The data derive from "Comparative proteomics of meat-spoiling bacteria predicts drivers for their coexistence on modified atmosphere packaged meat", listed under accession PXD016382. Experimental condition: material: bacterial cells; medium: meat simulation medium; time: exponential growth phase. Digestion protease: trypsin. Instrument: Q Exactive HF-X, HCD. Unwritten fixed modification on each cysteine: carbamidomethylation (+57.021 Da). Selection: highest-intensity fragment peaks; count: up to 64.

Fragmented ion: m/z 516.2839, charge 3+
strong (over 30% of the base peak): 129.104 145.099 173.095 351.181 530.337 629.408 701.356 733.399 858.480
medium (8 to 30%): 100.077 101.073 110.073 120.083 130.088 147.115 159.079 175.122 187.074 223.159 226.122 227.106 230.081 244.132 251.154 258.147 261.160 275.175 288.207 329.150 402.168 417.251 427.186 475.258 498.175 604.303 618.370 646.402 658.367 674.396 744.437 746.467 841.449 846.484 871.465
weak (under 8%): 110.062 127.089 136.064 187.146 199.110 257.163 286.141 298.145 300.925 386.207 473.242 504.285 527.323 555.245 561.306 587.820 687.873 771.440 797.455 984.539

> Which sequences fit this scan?
- ATFDKLGIPEAEQK (99%)

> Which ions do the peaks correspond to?
147.115: y1, 275.175: y2, 475.258: y4, 604.303: y5, 701.356: y6, 351.181: y6(2+), 871.465: y8, 687.873: y12(2+), 173.095: b2, 733.399: b7, 846.484: b8, 129.104: y1-H2O, 130.088: y1-NH3, 257.163: y2-H2O, 258.147: y2-NH3, 386.207: y3-H2O, 658.367: b6-H2O, 145.099: a2, 199.110: int PE-CO, 227.106: int PE, 244.132: int DK, 298.145: int PEA, 329.150: int AEQ, 427.186: int PEAE, 555.245: int PEAEQ, 101.073: Q immonium, 120.083: F immonium
Probably co-isolated: TANDVLEIR, charge 2, m/z 515.79; its peaks: 175.122: y1, 288.207: y2, 402.168: b4, 417.251: y3, 530.337: y4, 629.408: y5, 744.437: y6, 858.480: y7